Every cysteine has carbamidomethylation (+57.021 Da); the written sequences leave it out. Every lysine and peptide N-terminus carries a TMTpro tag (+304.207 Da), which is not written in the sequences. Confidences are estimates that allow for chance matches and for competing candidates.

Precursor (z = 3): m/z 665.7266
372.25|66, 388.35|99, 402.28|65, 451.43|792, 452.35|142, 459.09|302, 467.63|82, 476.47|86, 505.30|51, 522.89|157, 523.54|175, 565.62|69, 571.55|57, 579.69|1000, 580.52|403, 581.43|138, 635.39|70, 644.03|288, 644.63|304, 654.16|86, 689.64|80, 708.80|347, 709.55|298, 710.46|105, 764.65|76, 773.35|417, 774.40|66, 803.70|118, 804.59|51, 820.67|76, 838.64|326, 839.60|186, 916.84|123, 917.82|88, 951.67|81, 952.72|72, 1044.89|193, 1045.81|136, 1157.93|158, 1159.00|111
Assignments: y(1) (451.43) | y(2) (580.52) | y(3) (709.55) | y(4) (838.64) | y(5) (951.67) | y(5)++ (476.47) | y(8)++ (654.16) | b(4) (689.64) | b(5) (803.70) | b(6) (916.84) | b(6)++ (459.09) | b(7) (1044.89) | b(7)++ (522.89) | b(8) (1157.93) | b(8)++ (579.69) | b(9)++ (644.03) | b(10)++ (708.80) | b(11)++ (773.35) | y(4)-H2O (820.67) | y(1) isotope (452.35) | y(2) isotope (581.43) | y(3) isotope (710.46) | b(5) isotope (804.59) | y(4) isotope (839.60) | b(6) isotope (917.82) | b(7) isotope (1045.81) | b(8) isotope (1159.00)
Leading candidate: ISALNLQIEEEK [99%]
Formula: C76[13C]14H153N17[15N]4O28
Intensity explained: 83%
Cleavages seen: 8 of 11
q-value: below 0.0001
From protein: Synaptonemal complex central element protein 1 (SYCE1, Q8N0S2)
Protein positions: 137-148
Taxon: Homo sapiens

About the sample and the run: The material is from Homo sapiens. Experimental condition: strain: Ramos; material: cells. Proteins were subjected to digestion with trypsin. Which fragmentation method? CID. Fragment tolerance: 0.5 m/z.